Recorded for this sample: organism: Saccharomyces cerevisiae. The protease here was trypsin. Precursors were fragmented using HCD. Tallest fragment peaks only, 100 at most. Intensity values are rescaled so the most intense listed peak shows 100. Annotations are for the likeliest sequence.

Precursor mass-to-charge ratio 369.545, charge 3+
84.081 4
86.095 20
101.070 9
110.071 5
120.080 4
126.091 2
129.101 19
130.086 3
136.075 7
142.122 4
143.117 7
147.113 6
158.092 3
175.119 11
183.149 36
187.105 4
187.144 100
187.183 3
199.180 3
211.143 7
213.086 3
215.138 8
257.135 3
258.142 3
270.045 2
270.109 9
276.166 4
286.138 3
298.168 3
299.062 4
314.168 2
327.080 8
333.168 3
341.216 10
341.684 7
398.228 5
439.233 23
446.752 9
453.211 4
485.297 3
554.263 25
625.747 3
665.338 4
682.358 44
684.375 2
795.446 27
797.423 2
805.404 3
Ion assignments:
  175.119 y1
  276.166 y2
  439.233 y3
  554.263 y4
  682.358 y5
  341.684 y5++
  795.446 y6
  398.228 y6++
  446.752 y7++
  298.168 y7+++
  215.138 b2
  158.092 y1-NH3
  665.338 y5-NH3
  333.168 y5-NH3++
  187.144 a2
  84.081 immonium K-NH3
  86.095 immonium L/I
  136.075 immonium Y
Matches:
1. TLPLKDYTR (almost certain, 99%)
Mods: none
Formula: C50H83N13O15
Calculated monoisotopic mass: 1105.6132 Da
Intensity explained: 64%
Bonds covered: 7 of 8
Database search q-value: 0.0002